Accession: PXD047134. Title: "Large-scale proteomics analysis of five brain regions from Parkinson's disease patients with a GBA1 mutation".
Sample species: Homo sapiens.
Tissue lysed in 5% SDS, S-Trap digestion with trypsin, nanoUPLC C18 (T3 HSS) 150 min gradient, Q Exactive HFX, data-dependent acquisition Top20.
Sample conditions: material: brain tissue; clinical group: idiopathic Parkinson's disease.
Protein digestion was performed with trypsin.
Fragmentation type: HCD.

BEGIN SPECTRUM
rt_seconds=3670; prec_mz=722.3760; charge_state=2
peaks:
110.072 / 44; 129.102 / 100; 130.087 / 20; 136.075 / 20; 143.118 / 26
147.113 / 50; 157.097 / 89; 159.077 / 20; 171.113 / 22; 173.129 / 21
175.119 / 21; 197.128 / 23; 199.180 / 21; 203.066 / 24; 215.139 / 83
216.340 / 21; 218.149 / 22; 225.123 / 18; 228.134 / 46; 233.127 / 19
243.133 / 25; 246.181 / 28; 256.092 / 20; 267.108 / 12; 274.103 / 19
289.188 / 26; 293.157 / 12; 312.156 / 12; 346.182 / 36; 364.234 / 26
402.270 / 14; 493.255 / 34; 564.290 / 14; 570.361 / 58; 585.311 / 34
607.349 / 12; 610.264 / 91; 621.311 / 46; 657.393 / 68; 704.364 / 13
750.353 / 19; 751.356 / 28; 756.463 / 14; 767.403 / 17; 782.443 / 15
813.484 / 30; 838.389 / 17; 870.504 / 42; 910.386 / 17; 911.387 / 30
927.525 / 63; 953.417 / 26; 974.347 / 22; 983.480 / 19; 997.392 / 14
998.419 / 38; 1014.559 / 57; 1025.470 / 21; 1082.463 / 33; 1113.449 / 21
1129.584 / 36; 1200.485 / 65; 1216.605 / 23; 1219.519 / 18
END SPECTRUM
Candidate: GVASDSGGGVSPALAAK
Reliability: 99%
Alternatives: n/a
Mods: none; Molecular formula: C60H102N18O23; Theoretical neutral mass: 1442.7365 Da; Precursor mass error: +0.6 ppm; Explained intensity: 39%; Cleavages seen: 14 of 16; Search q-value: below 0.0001; Protein: Formin-2 (FMN2, Q9NZ56); Location: 506-522; Neutral mass: 1442.737 Da
Peak annotations:
a2	129.102
y1-NH3	130.087
y1	147.113
b2	157.097
y2	218.149
b3	228.134
internal ASD-H2O	256.092
internal ASD	274.103
y3	289.188
y4	402.270
y6	570.361
y7	657.393
y8	756.463
y9	813.484
y10	870.504
y11	927.525
y12	1014.559
y13	1129.584
Probable second peptide in the scan: ELSDSC[Carbamidomethyl]EGAFGGGR, charge 2, m/z 721.30; its peaks: y1 175.119, b2 243.133, y4 346.182, y5 493.255, y6 564.290, y7 621.311, y8 750.353, y9 910.386